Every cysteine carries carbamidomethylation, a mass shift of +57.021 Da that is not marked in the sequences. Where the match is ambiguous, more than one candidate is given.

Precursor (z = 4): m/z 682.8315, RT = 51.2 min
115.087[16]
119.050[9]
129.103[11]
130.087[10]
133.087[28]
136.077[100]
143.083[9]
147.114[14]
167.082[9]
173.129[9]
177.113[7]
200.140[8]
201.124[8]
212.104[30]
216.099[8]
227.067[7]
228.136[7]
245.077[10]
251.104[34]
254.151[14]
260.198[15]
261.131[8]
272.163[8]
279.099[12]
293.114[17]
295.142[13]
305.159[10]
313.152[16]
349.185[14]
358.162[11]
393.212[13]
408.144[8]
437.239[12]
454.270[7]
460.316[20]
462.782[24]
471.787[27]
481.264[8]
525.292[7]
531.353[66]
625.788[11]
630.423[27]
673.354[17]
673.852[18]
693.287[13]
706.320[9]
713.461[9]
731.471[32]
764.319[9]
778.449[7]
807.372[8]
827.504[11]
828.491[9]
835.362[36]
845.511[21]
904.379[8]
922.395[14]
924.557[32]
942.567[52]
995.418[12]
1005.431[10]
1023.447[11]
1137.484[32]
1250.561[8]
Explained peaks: 147.114 is y1 +K | 260.198 is y2 +L | 460.316 is y4 +SL | 531.353 is y5 +A | 630.423 is y6 +V | 731.471 is y7 +T | 845.511 is y8 +N | 942.567 is y9 +P | 471.787 is y9(2+) | 143.083 is b2 +AA | 706.320 is b6 | 835.362 is b7 +E | 922.395 is b8 +S | 1023.447 is b9 +T | 1137.484 is b10 +N | 1250.561 is b11 +L | 625.788 is b11(2+) | 129.103 is y1-H2O | 130.087 is y1-NH3 | 713.461 is y7-H2O | 827.504 is y8-H2O | 828.491 is y8-NH3 | 924.557 is y9-H2O | 462.782 is y9-H2O(2+) | 904.379 is b8-H2O | 1005.431 is b9-H2O | 115.087 is a2 | 807.372 is a7 | 173.129 is int TV-CO | 200.140 is int NL-CO | 201.124 is int TV | 212.104 is int PN | 216.099 is int TN | 227.067 is int ED-H2O | 228.136 is int NL | 245.077 is int ED | 251.104 is int YD-CO | 254.151 is int TVA-H2O | 272.163 is int TVA | 279.099 is int YD | 293.114 is int YE | 295.142 is int PNT-H2O | 313.152 is int PNT | 358.162 is int LED | 408.144 is int EDY | 136.077 is Imm-Y
Suggested sequence: AAYDREESTNLEDYEPNTVASLLK
Posterior probability: 0.99
Molecular formula: C117H182N30O45
Monoisotopic mass: 2727.2875 Da
Backbone bonds with an ion: 15 of 23
Protein: RalA-binding protein 1 (RALBP1, Q15311)
Protein positions: 245-268
Protein's organism: Homo sapiens
Residues whose order the peaks leave open: Y3-E6, E12-E15, S21-L22

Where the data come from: Origin (species): Homo sapiens. Enzymatic digestion was performed using trypsin. Spectra were acquired by HCD fragmentation.